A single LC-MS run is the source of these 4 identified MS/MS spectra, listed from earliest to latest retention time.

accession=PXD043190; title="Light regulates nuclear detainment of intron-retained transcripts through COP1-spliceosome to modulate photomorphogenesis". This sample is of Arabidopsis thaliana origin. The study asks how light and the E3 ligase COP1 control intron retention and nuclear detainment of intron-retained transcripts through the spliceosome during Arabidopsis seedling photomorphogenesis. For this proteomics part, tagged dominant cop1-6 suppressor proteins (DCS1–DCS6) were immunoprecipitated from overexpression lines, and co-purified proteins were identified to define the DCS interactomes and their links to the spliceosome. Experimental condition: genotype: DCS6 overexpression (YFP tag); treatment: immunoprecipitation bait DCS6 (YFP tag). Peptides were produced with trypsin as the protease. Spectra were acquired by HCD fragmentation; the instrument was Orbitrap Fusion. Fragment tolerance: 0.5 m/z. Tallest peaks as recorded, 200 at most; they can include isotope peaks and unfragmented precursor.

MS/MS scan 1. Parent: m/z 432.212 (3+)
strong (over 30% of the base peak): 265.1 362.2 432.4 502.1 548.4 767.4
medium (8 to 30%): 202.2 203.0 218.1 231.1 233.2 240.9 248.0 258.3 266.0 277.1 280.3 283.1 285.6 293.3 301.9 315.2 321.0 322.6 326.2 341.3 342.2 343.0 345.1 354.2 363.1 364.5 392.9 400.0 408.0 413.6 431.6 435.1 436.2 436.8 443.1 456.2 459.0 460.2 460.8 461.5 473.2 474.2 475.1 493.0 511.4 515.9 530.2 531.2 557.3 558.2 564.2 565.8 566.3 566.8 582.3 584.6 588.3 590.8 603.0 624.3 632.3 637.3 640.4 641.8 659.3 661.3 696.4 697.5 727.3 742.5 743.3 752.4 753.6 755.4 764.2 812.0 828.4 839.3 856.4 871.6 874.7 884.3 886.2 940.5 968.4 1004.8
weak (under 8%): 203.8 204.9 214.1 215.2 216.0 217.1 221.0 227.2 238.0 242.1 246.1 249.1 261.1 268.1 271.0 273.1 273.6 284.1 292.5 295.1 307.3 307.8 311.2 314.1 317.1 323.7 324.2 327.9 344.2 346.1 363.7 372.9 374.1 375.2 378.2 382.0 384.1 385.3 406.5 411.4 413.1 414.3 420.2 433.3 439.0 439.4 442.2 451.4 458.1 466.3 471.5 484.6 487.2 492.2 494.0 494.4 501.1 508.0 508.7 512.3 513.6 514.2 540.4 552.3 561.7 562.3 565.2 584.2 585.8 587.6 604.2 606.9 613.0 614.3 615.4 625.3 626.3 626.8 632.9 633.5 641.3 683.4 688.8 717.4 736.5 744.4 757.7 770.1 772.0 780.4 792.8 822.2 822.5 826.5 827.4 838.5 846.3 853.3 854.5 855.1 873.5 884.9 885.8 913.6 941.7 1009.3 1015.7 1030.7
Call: YEMGRQPANTK
Confidence: probable
Chemical formula: C54H87N17O18S
Cleavages seen: 7 of 10
Protein match: Small ribosomal subunit protein eS8z (RPS8A, Q93VG5)
Organism: Arabidopsis thaliana
Precursor neutral mass: 1293.614 Da
Residues the ladder does not order: Y1-E2, P7-A8, T10-K11
Ions assigned:
mz,ion
248.0,y_2
265.1,a_2
362.2,y_3
363.1,y_3 isotope
408.0,y_7++
436.2,y_8++
502.1,y_9++
530.2,y_5
637.3,b_5
871.6,y_8

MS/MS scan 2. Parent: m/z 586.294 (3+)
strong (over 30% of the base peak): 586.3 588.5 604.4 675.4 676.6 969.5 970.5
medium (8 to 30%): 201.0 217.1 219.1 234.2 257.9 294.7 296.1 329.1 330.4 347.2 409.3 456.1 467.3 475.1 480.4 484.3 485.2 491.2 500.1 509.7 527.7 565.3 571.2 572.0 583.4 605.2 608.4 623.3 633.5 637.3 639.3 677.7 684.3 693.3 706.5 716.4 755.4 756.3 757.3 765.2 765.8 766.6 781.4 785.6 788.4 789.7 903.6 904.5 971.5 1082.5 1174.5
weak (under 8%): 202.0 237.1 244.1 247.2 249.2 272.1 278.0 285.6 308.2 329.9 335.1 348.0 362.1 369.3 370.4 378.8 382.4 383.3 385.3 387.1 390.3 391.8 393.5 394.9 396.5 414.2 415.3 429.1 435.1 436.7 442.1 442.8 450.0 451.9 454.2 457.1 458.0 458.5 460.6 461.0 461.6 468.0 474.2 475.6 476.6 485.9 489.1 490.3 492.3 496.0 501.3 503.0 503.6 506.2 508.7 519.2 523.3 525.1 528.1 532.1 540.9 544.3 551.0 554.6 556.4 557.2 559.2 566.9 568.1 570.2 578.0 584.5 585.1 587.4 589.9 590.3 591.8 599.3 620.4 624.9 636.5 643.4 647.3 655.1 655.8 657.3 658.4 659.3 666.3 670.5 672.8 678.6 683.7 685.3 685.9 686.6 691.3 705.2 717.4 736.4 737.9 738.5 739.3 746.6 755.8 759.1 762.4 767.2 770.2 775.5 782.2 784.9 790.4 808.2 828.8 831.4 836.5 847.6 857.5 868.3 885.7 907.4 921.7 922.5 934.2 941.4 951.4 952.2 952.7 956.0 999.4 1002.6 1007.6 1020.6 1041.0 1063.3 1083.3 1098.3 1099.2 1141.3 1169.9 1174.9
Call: TSSAHVGDVDIAEQLSK
Confidence: secure
Chemical formula: C73H121N21O29
Cleavages seen: 8 of 16
Precursor neutral mass: 1755.860 Da
Residues the ladder does not order: T1-H5, G7-D8, E13-L15, S16-K17
Ions assigned:
mz,ion
234.2,y_2
347.2,y_3 or b_4
484.3,b_5
485.2,b_10++
565.3,b_6-H2O
583.4,b_6
584.5,b_6 isotope
604.4,y_5
605.2,y_5 isotope
637.3,y_12++
675.4,y_6
755.4,b_8
788.4,y_7
903.6,y_8
904.5,y_8 isotope
969.5,b_10
970.5,b_10 isotope
1002.6,y_9
1082.5,b_11
1083.3,b_11 isotope

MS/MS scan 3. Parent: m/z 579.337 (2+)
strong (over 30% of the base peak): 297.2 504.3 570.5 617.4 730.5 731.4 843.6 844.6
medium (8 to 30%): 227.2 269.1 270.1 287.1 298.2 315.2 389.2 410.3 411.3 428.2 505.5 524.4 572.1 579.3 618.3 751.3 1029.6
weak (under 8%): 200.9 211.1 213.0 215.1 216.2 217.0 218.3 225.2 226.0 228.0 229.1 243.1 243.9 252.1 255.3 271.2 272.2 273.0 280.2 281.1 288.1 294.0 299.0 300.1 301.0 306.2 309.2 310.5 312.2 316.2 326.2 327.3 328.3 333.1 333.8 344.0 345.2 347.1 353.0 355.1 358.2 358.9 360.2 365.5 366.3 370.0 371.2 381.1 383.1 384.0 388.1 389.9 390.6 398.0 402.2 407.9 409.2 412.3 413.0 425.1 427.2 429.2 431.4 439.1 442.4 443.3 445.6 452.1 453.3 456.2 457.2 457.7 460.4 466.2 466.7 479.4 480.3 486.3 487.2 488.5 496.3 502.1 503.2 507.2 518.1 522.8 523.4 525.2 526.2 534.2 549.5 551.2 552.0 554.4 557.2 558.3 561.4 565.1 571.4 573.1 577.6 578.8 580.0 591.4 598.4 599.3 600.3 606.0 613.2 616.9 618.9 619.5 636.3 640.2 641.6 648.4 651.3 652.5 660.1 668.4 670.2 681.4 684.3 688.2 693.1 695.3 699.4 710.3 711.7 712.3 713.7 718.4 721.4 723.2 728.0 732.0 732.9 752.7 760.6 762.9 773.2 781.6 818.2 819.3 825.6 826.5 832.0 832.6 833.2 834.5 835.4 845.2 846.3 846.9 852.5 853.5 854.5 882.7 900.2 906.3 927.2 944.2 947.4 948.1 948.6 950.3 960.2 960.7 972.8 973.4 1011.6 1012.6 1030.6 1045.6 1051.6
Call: QWLLIDTLR
Confidence: secure
Chemical formula: C54H88N14O14
Cleavages seen: 6 of 8
Precursor neutral mass: 1156.659 Da
Residues the ladder does not order: T7-R9
Ions assigned:
mz,ion
270.1,y_2-H2O
287.1,a_2
297.2,b_2-H2O
315.2,b_2
389.2,y_3
410.3,b_3-H2O
411.3,b_3-NH3
412.3,b_3-NH3 isotope
428.2,b_3
429.2,b_3 isotope
486.3,y_4-H2O
504.3,y_4
505.5,y_4 isotope
524.4,b_4-NH3
525.2,b_4-NH3 isotope
570.5,precursor-H2O++
617.4,y_5
618.3,y_5 isotope
730.5,y_6
731.4,y_6 isotope
751.3,b_6-H2O
843.6,y_7
844.6,y_7 isotope
853.5,b_7-NH3
1029.6,y_8
1030.6,y_8 isotope

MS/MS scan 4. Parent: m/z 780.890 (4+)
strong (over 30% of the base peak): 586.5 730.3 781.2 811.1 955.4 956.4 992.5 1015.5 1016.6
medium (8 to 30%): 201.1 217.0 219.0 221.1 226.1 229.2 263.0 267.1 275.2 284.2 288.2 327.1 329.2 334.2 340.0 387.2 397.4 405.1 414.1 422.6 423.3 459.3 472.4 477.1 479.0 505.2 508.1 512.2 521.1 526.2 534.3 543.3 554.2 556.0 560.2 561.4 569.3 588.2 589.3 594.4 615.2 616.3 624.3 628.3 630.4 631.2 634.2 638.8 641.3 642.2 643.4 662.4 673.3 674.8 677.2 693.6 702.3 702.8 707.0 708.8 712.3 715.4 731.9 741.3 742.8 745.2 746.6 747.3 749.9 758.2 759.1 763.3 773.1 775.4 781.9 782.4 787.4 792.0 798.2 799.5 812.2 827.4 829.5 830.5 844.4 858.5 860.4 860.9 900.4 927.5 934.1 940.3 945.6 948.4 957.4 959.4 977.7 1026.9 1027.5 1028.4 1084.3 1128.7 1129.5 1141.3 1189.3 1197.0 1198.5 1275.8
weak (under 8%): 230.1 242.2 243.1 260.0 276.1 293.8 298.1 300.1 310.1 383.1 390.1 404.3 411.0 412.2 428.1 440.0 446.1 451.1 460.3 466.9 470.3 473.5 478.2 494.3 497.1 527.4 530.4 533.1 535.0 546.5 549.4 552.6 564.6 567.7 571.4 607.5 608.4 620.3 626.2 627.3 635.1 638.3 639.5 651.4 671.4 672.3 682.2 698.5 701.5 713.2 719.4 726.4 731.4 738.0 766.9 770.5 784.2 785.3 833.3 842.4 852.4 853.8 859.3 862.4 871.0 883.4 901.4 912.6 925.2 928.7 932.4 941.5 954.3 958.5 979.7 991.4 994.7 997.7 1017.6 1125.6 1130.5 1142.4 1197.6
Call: VASENNDPQLADFVESEFLGEQIEAIKK
Confidence: secure
Chemical formula: C137H214N34O49
Cleavages seen: 17 of 27
Precursor neutral mass: 3119.531 Da
Residues the ladder does not order: V1-E4, P8-Q9, L10-A11, S16-E17, Q22-I23, A25-I26
Ions assigned:
mz,ion
275.2,y_2
387.2,b_4
459.3,y_4
588.2,y_5
589.3,y_5 isotope
615.2,b_6
730.3,b_7
731.4,b_7 isotope
746.6,y_13++
811.1,y_14++
829.5,y_7
860.9,y_15++
934.1,y_16++
955.4,b_9
958.5,y_8
991.4,y_17++
1015.5,y_9
1128.7,y_10
1275.8,y_11